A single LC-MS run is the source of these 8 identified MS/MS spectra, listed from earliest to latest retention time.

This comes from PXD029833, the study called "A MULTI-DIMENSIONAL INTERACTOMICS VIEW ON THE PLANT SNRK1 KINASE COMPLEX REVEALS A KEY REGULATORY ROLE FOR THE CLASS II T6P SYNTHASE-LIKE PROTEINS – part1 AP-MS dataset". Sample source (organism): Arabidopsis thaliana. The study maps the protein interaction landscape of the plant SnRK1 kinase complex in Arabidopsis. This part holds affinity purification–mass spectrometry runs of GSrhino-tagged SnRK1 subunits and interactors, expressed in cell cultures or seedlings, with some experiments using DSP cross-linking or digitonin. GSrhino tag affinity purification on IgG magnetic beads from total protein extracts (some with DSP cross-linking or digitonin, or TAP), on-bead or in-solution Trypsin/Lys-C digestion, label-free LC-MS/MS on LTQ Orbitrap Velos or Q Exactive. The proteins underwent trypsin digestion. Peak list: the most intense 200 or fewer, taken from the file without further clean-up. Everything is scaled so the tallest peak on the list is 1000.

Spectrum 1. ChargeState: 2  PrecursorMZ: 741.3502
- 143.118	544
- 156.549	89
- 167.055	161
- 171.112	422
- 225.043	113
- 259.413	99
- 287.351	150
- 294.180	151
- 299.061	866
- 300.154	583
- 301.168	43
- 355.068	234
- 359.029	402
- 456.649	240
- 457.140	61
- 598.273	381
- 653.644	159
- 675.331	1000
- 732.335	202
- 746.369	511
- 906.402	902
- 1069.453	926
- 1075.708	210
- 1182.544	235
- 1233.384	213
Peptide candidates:
* GIELYC(+57.02)APTADGSK, probability 90%
Peak labels: 143.118 -> a2+ | 171.112 -> b2+ | 300.154 -> b3+ | 675.331 -> y7+ | 732.335 -> prec-H2O++ | 746.369 -> y8+ | 906.402 -> y9+ | 1069.453 -> y10+ | 1182.544 -> y11+

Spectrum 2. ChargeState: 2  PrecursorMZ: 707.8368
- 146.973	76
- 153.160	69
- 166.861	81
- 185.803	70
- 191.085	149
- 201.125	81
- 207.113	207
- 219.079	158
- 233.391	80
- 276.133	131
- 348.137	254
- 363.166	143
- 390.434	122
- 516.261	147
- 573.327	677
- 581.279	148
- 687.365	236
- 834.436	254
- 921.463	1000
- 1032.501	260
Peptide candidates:
* MSFQSFNPSIEK, probability 90%
Peak labels: 191.085 -> a2+ | 201.125 -> int. SI | 219.079 -> b2+ | 276.133 -> int. FQ | 348.137 -> b3-H2O+ | 363.166 -> int. SFQ | 516.261 -> y9-H2O++ | 573.327 -> y5+ | 687.365 -> y6+ | 834.436 -> y7+ | 921.463 -> y8+ | 1032.501 -> y9-NH3+

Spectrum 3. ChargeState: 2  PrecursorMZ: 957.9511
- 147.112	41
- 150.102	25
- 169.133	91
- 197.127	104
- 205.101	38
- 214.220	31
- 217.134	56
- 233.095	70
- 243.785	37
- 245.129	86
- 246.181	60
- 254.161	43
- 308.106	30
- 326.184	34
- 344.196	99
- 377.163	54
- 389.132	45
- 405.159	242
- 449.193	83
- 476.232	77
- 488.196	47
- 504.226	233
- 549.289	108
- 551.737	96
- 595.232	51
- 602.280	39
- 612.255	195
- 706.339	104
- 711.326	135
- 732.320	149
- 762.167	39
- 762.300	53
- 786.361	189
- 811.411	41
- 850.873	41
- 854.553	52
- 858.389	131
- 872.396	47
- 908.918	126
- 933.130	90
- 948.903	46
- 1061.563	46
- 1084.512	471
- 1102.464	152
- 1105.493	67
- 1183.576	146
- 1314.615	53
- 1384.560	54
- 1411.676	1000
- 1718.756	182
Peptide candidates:
* VPFC(+57.02)PMVGSEVYSSEVK, probability 99%
Peak labels: 147.112 -> y1+ | 169.133 -> a2+ | 197.127 -> b2+ | 217.134 -> int. PF-CO | 245.129 -> int. PF | 246.181 -> y2+ | 308.106 -> int. FC(+57.02) | 326.184 -> b3-H2O+ | 344.196 -> b3+ | 389.132 -> int. C(+57.02)PM | 405.159 -> int. PFC(+57.02) | 476.232 -> a4+ | 488.196 -> int. C(+57.02)PMV | 504.226 -> b4+ | 549.289 -> y5+ | 706.339 -> y13++ | 732.320 -> b6+ | 786.361 -> y14++ | 811.411 -> y7+ | 850.873 -> y15-H2O++ | 1084.512 -> y10+ | 1183.576 -> y11+ | 1314.615 -> y12+ | 1411.676 -> y13+ | 1718.756 -> y15+

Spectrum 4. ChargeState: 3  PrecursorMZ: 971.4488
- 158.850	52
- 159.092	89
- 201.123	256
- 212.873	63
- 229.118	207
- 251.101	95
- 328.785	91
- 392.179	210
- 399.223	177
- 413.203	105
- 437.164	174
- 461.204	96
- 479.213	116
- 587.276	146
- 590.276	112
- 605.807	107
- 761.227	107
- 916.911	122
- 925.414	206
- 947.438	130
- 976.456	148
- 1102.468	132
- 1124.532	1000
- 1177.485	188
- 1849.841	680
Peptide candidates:
* DLYSADPTVTPVDFTIDSSVSDSSEHK, probability 90%
Peak labels: 201.123 -> a2+ | 229.118 -> b2+ | 251.101 -> int. YS | 392.179 -> b3+ | 399.223 -> int. PTVT | 413.203 -> int. DPTV | 437.164 -> int. YSAD | 461.204 -> b4-H2O+ | 479.213 -> b4+ | 587.276 -> y5+ | 916.911 -> y17-NH3++ | 925.414 -> y17++ | 1124.532 -> y21++ | 1177.485 -> y11+ | 1849.841 -> y17+

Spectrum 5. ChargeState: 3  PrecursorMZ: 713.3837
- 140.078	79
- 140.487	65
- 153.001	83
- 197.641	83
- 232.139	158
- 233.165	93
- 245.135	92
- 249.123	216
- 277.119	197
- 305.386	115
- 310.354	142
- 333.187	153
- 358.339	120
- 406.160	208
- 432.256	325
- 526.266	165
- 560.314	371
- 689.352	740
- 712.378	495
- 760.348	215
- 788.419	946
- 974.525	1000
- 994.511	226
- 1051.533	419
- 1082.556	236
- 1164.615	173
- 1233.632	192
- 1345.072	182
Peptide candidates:
* LMLAHAASAQGISVVEQVTGR, probability 99%
Peak labels: 232.139 -> y2+ | 245.135 -> b2+ | 333.187 -> y3+ | 432.256 -> y4+ | 526.266 -> b11++ | 560.314 -> y5+ | 689.352 -> y6+ | 788.419 -> y7+ | 974.525 -> y9+ | 994.511 -> b10+ | 1051.533 -> b11+ | 1164.615 -> b12+ | 1233.632 -> b13-H2O+

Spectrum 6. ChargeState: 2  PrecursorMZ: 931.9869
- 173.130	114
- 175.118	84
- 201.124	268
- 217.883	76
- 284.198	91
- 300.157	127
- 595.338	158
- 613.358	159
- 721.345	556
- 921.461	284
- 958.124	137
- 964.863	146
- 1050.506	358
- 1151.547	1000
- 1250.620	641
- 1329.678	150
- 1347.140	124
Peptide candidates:
* TVIEGLVTESLPNGMFR, probability 90%
Peak labels: 173.130 -> a2+ | 175.118 -> y1+ | 201.124 -> b2+ | 300.157 -> int. IEG | 595.338 -> b6-H2O+ | 613.358 -> b6+ | 721.345 -> y6+ | 921.461 -> y8+ | 1050.506 -> y9+ | 1151.547 -> y10+ | 1250.620 -> y11+

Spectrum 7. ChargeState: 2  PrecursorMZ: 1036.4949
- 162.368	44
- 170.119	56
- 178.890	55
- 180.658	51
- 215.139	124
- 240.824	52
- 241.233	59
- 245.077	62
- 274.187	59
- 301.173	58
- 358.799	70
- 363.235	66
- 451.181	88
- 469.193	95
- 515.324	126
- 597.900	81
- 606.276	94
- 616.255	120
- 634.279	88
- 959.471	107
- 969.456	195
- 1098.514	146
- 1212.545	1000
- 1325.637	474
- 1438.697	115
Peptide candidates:
* ELEDFLINEC(+57.02)MYAGIVR, probability 90%
Peak labels: 215.139 -> a2+ | 245.077 -> int. ED | 274.187 -> y2+ | 469.193 -> b4-H2O+ | 515.324 -> y5+ | 606.276 -> a5+ | 616.255 -> b5-H2O+ | 634.279 -> b5+ | 969.456 -> y8+ | 1098.514 -> y9+ | 1212.545 -> y10+ | 1325.637 -> y11+ | 1438.697 -> y12+

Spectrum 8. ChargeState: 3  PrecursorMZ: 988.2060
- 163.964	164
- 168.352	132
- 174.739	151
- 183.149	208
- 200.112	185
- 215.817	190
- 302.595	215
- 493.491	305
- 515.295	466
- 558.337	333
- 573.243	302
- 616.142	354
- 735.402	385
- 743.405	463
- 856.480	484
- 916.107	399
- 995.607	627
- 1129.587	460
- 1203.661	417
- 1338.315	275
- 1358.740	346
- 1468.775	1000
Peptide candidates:
* IPLPHPLINPTVDSPEIC(+57.02)LIIDDRPK, probability 90%
Peak labels: 183.149 -> a2+ | 515.295 -> y4+ | 558.337 -> b5+ | 743.405 -> y6+ | 856.480 -> y7+ | 995.607 -> b9+ | 1129.587 -> y9+ | 1468.775 -> y12+